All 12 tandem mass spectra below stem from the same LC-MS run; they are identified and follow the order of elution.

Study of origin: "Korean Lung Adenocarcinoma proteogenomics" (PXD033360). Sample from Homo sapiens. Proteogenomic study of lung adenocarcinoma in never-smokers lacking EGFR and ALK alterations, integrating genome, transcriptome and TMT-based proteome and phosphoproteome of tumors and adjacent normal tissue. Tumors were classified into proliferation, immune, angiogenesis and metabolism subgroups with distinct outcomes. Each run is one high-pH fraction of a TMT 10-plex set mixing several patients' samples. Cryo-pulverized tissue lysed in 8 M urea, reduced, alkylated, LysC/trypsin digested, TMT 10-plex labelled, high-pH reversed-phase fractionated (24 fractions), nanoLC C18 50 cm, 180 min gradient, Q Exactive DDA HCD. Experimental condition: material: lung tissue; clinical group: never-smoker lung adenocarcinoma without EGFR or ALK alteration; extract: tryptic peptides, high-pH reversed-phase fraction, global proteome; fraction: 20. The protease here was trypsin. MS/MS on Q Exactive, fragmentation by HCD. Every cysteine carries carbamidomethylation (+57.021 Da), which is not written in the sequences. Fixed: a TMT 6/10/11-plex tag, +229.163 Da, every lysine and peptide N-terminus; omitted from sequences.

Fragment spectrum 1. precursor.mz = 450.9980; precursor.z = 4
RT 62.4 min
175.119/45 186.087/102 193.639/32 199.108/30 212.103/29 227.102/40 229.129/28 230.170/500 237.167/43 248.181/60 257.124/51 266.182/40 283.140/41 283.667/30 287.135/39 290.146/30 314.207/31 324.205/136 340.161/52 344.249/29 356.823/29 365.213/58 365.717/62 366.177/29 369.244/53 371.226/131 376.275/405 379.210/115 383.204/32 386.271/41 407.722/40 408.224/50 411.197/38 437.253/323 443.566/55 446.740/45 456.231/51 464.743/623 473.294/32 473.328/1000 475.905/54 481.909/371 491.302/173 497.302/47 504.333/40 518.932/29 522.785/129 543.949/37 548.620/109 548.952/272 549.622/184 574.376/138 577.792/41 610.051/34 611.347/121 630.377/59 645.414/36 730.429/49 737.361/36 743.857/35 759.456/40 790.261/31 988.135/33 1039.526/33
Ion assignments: 376.275 [y1 +K] | 491.302 [y2 +D] | 324.205 [y3^2+ +R] | 437.253 [y5^2+ +PE] | 522.785 [y7^2+ +GN] | 386.271 [b1 +R] | 193.639 [b1^2+] | 379.210 [b4^2+ +QNE] | 407.722 [b5^2+ +G] | 464.743 [b6^2+ +N] | 577.792 [b8^2+ +PE] | 475.905 [b10^3+ +RD] | 473.294 [y2-H2O] | 630.377 [y3-NH3] | 497.302 [b2-NH3] | 611.347 [b3-NH3] | 456.231 [b6-NH3^2+] | 446.740 [precursor-NH3^4+] | 383.204 [internal PER] | 230.170 [cleaved tag]
Call: RQNEGNPERDK
How sure: 0.99

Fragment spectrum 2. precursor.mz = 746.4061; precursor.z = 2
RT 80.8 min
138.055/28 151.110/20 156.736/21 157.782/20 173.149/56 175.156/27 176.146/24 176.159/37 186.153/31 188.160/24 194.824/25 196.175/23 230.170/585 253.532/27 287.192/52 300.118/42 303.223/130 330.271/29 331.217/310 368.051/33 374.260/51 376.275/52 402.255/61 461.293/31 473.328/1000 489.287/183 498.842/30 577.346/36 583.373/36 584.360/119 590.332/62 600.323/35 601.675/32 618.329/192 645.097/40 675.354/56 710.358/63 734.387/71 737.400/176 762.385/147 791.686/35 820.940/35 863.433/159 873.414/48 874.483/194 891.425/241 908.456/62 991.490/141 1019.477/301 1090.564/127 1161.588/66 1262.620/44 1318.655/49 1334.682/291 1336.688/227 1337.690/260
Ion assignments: 376.275 [y1 +K] | 473.328 [y2 +P] | 874.483 [y6] | 1090.564 [y8 +SE] | 1161.588 [y9 +A] | 331.217 [b1 +T] | 402.255 [b2 +A] | 489.287 [b3 +S] | 618.329 [b4 +E] | 675.354 [b5 +G] | 762.385 [b6 +S] | 891.425 [b7 +E] | 1019.477 [b8 +Q] | 583.373 [y3-H2O] | 584.360 [y3-NH3] | 600.323 [b4-H2O] | 873.414 [b7-H2O] | 303.223 [a1] | 374.260 [a2] | 461.293 [a3] | 590.332 [a4] | 734.387 [a6] | 863.433 [a7] | 991.490 [a8] | 737.400 [precursor-H2O^2+] | 230.170 [cleaved tag]
Call: TASEGSEQPK
How sure: 0.99

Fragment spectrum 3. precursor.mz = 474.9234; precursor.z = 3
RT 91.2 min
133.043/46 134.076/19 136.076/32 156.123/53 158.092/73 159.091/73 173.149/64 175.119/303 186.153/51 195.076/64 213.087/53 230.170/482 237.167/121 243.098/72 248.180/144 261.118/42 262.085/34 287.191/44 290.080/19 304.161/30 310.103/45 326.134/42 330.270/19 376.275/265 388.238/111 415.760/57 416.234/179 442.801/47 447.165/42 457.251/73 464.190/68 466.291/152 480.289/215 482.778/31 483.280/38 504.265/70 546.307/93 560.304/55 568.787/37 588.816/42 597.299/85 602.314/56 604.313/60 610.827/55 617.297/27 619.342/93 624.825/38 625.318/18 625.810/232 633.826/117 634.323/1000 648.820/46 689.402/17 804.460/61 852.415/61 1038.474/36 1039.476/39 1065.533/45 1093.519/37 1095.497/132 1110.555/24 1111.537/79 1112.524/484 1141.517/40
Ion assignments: 175.119 [y1 +R] | 304.161 [y2 +E] | 464.190 [y3 +C] | 504.265 [y5^2+ +WK] | 568.787 [y6^2+ +E] | 287.191 [b1 +G] | 416.234 [b2 +E] | 602.314 [b3 +W] | 480.289 [b4^2+ +K] | 560.304 [b5^2+ +C] | 624.825 [b6^2+ +E] | 158.092 [y1-NH3] | 447.165 [y3-NH3] | 388.238 [a2] | 133.043 [imm. C(cam)] | 159.091 [imm. W] | 230.170 [cleaved tag]
Call: GEWKCER
How sure: 0.99

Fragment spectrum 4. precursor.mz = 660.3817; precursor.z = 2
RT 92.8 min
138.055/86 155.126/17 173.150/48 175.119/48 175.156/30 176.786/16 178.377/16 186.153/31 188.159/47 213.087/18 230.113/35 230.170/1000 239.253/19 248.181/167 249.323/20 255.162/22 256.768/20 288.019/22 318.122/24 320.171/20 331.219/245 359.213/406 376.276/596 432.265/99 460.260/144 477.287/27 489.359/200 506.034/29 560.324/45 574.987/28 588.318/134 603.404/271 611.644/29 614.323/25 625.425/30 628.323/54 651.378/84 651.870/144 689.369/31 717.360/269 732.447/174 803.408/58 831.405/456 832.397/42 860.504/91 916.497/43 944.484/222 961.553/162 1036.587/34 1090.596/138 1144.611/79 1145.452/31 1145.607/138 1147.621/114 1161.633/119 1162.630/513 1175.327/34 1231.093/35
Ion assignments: 376.276 [y1 +K] | 489.359 [y2 +I] | 603.404 [y3 +N] | 732.447 [y4 +E] | 860.504 [y5 +Q] | 961.553 [y6 +T] | 359.213 [b1 +E] | 460.260 [b2 +T] | 588.318 [b3 +Q] | 717.360 [b4 +E] | 831.405 [b5 +N] | 944.484 [b6 +I] | 331.219 [a1] | 432.265 [a2] | 560.324 [a3] | 689.369 [a4] | 803.408 [a5] | 916.497 [a6] | 651.378 [precursor-H2O^2+] | 651.870 [precursor-NH3^2+] | 230.113 [internal TQ] | 230.170 [cleaved tag]
Call: ETQENIK
How sure: 0.99

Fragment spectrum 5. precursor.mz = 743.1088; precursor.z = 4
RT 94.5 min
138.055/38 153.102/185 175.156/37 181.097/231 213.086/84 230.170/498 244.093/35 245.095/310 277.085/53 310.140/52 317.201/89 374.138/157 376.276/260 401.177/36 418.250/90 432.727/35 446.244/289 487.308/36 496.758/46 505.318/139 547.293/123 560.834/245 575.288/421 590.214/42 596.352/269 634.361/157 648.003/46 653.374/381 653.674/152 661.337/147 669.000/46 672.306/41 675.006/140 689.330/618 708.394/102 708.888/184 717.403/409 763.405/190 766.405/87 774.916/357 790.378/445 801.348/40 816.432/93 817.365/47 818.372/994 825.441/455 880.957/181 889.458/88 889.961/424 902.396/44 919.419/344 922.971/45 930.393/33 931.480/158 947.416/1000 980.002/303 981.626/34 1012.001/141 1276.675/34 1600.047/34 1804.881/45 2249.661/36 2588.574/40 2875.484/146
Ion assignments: 376.276 [y1 +K] | 505.318 [y2 +E] | 634.361 [y3 +E] | 763.405 [y4 +E] | 560.834 [y5^2+ +K] | 596.352 [y6^2+ +A] | 653.374 [y7^2+ +N] | 717.403 [y8^2+ +Q] | 774.916 [y9^2+ +D] | 825.441 [y10^2+ +T] | 889.961 [y11^2+ +E] | 1012.001 [y13^2+ +PM(+15.99)] | 675.006 [y13^3+] | 317.201 [b1 +S] | 446.244 [b2 +E] | 575.288 [b3 +E] | 689.330 [b4 +N] | 818.372 [b5 +E] | 947.416 [b6 +E] | 487.308 [y2-H2O] | 708.394 [y8-H2O^2+] | 708.888 [y8-NH3^2+] | 766.405 [y9-NH3^2+] | 816.432 [y10-H2O^2+] | 880.957 [y11-H2O^2+] | 980.002 [y13-CH4SO^2+] | 672.306 [b4-NH3] | 801.348 [b5-NH3] | 930.393 [b6-NH3] | 418.250 [a2] | 547.293 [a3] | 661.337 [a4] | 790.378 [a5] | 919.419 [a6] | 244.093 [internal EN] | 245.095 [internal PM(+15.99)] | 277.085 [internal M(+15.99)E] | 374.138 [internal EPM(+15.99)] | 590.214 [internal PM(+15.99)ETD] | 230.170 [cleaved tag]
Call: SEENEEPM(+15.99)ETDQNAKEEEK
How sure: 0.99

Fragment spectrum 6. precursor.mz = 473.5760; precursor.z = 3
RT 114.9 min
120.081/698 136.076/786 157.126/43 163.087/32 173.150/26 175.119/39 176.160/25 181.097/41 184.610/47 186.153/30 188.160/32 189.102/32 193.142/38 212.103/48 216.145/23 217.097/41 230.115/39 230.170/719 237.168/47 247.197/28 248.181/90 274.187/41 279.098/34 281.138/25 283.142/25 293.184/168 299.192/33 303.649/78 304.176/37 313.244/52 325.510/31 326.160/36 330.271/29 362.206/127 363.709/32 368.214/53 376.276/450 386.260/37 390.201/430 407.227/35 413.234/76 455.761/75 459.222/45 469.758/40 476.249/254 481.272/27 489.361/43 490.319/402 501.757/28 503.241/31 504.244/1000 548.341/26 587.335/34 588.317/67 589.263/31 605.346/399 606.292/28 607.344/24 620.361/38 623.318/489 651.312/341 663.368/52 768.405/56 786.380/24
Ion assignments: 376.276 [y1 +K] | 490.319 [y2 +N] | 605.346 [y3 +D] | 768.405 [y4 +Y] | 390.201 [b1 +C] | 504.244 [b2 +N] | 651.312 [b3 +F] | 587.335 [y3-H2O] | 588.317 [y3-NH3] | 362.206 [a1] | 476.249 [a2] | 623.318 [a3] | 279.098 [internal YD] | 120.081 [imm. F] | 136.076 [imm. Y] | 230.170 [cleaved tag]
Call: CNFYDNK
How sure: 0.99

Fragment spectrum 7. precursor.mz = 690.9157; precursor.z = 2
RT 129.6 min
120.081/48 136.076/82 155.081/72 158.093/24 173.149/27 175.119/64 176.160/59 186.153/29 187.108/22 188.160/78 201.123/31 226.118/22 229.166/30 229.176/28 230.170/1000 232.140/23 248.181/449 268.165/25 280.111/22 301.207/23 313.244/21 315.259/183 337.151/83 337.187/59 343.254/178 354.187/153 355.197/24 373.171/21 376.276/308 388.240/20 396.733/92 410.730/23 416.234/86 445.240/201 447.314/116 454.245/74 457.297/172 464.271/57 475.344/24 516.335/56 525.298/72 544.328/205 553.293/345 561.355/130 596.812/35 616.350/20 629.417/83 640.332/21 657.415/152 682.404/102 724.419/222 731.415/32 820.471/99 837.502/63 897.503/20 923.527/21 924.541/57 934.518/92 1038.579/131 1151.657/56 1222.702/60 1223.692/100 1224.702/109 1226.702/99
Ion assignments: 376.276 [y1 +K] | 447.314 [y2 +A] | 561.355 [y3 +N] | 724.419 [y4 +Y] | 837.502 [y5 +I] | 924.541 [y6 +S] | 1038.579 [y7 +N] | 343.254 [b1 +I] | 457.297 [b2 +N] | 544.328 [b3 +S] | 657.415 [b4 +I] | 820.471 [b5 +Y] | 934.518 [b6 +N] | 315.259 [a1] | 516.335 [a3] | 629.417 [a4] | 682.404 [precursor-NH3^2+] | 136.076 [imm. Y] | 230.170 [cleaved tag]
Call: INSIYNAK
How sure: 0.99

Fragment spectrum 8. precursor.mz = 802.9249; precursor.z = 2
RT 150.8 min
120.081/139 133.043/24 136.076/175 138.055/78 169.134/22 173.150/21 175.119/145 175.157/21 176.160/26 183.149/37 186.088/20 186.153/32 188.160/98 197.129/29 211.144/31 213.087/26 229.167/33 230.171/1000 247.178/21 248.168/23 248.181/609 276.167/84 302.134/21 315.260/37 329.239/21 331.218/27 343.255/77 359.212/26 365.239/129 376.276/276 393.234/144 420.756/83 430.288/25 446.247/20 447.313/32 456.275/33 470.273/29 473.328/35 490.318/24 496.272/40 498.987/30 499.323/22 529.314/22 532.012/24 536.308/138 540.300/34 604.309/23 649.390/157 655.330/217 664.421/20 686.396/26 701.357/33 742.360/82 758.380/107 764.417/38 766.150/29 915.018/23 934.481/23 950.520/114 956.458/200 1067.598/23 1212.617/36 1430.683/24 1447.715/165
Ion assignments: 376.276 [y1 +K] | 536.308 [y2 +C] | 649.390 [y3 +I] | 764.417 [y4 +D] | 950.520 [y6 +SV] | 1212.617 [y8 +FD] | 393.234 [b1 +Y] | 540.300 [b2 +F] | 655.330 [b3 +D] | 742.360 [b4 +S] | 956.458 [b6 +VD] | 365.239 [a1] | 302.134 [internal DSV] | 120.081 [imm. F] | 133.043 [imm. C(cam)] | 136.076 [imm. Y] | 230.171 [cleaved tag]
Call: YFDSVDICK
How sure: 0.99

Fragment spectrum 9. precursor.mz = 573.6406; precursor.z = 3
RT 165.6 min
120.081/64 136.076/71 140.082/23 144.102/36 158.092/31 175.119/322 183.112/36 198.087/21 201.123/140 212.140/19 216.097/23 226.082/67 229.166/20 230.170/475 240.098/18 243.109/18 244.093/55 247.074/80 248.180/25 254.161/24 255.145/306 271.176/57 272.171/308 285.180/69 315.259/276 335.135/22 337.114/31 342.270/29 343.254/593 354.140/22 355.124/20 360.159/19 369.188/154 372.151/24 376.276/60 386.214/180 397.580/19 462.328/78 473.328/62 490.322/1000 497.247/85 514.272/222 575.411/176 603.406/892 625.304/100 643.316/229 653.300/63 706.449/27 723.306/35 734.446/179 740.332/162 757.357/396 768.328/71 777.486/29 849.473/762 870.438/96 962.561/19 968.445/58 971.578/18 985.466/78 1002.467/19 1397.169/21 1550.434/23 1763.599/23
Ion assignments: 175.119 [y1 +R] | 272.171 [y2 +P] | 386.214 [y3 +N] | 514.272 [y4 +Q] | 643.316 [y5 +E] | 757.357 [y6 +N] | 870.438 [y7 +L] | 985.466 [y8 +D] | 343.254 [b1 +I] | 490.322 [b2 +F] | 603.406 [b3 +L] | 734.446 [b4 +M] | 849.473 [b5 +D] | 962.561 [b6 +L] | 158.092 [y1-NH3] | 254.161 [y2-H2O] | 255.145 [y2-NH3] | 369.188 [y3-NH3] | 497.247 [y4-NH3] | 625.304 [y5-H2O] | 740.332 [y6-NH3] | 968.445 [y8-NH3] | 315.259 [a1] | 462.328 [a2] | 575.411 [a3] | 706.449 [a4] | 216.097 [internal NE-CO] | 226.082 [internal NE-H2O] | 243.109 [internal QN] | 244.093 [internal NE] | 247.074 [internal MD] | 354.140 [internal NEQ-H2O] | 360.159 [internal LMD] | 372.151 [internal NEQ] | 120.081 [imm. F] | 230.170 [cleaved tag]
Call: IFLMDLNEQNPR
How sure: 0.99

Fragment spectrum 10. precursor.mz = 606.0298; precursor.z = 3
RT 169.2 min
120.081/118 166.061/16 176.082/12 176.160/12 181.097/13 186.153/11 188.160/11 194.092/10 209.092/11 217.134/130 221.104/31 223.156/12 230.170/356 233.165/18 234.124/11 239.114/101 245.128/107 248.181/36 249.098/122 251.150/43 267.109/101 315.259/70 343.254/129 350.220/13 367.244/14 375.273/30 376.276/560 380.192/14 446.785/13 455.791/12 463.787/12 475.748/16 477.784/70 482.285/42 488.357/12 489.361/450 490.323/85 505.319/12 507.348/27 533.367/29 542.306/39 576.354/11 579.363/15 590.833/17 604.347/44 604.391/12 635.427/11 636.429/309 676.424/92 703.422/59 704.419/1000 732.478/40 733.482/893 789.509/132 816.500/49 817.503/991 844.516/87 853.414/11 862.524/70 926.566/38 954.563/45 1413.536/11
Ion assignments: 376.276 [y1 +K] | 489.361 [y2 +L] | 636.429 [y3 +F] | 733.482 [y4 +P] | 367.244 [y4^2+] | 862.524 [y5 +E] | 343.254 [b1 +L] | 490.323 [b2 +F] | 704.419 [b4 +DV] | 817.503 [b5 +L] | 954.563 [b6 +H] | 477.784 [b6^2+] | 542.306 [b7^2+ +E] | 590.833 [b8^2+ +P] | 844.516 [y5-H2O] | 315.259 [a1] | 676.424 [a4] | 789.509 [a5] | 926.566 [a6] | 217.134 [internal PF-CO] | 223.156 [internal LH-CO] | 239.114 [internal HE-CO] | 245.128 [internal PF] | 249.098 [internal HE-H2O] | 251.150 [internal LH] | 267.109 [internal HE] | 350.220 [internal VLH] | 380.192 [internal LHE] | 120.081 [imm. F] | 230.170 [cleaved tag]
Call: LFDVLHEPFLK
How sure: 0.99

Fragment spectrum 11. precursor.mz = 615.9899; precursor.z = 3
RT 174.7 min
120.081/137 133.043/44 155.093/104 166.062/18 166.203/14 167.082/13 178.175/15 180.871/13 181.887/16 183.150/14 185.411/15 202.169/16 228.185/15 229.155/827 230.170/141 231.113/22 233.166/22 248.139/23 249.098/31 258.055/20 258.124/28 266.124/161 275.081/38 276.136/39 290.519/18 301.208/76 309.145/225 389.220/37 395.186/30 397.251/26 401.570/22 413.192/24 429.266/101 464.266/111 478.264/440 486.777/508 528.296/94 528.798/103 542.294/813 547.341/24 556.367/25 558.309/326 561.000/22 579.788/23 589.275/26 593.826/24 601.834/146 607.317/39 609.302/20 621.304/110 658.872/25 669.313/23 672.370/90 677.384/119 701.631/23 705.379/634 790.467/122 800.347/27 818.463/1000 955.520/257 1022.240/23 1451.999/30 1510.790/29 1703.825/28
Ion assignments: 229.155 [y2 +PL] | 301.208 [b1 +A] | 429.266 [b2 +Q] | 558.309 [b3 +E] | 705.379 [b4 +F] | 818.463 [b5 +I] | 955.520 [b6 +H] | 478.264 [b6^2+] | 542.294 [b7^2+ +Q] | 672.370 [b9^2+ +FL] | 607.317 [b8-NH3^2+] | 677.384 [a4] | 790.467 [a5] | 248.139 [internal QF-CO] | 266.124 [internal HQ] | 275.081 [internal CN] | 276.136 [internal QF] | 389.220 [internal QFL] | 413.192 [internal HQF] | 120.081 [imm. F] | 133.043 [imm. C(cam)] | 230.170 [cleaved tag]
Call: AQEFIHQFLCNPL
How sure: 0.99

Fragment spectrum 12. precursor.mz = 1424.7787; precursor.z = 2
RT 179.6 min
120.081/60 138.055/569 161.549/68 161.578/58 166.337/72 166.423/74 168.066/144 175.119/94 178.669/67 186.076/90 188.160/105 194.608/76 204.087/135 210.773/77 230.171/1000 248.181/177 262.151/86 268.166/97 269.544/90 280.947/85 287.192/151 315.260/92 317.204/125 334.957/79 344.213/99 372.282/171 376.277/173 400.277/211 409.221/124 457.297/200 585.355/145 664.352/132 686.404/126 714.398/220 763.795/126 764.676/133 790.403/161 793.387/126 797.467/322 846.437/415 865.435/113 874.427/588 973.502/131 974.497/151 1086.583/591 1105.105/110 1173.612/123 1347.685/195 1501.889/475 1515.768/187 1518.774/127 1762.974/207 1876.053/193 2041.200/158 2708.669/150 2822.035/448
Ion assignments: 175.119 [y1 +R] | 262.151 [y2 +S] | 409.221 [y3 +F] | 1762.974 [y17] | 1876.053 [y18 +L] | 287.192 [b1 +G] | 400.277 [b2 +L] | 457.297 [b3 +G] | 585.355 [b4 +Q] | 714.398 [b5 +E] | 874.427 [b6 +C] | 973.502 [b7 +V] | 1086.583 [b8 +L] | 1173.612 [b9 +S] | 1347.685 [b11 +SS] | 1515.768 [b13 +PA] | 372.282 [a2] | 686.404 [a5] | 846.437 [a6] | 268.166 [internal PAV] | 120.081 [imm. F] | 230.171 [cleaved tag] | 974.497 [b7 iso1]
Call: GLGQECVLSSSPAVLALQTSLVFSR
How sure: 0.99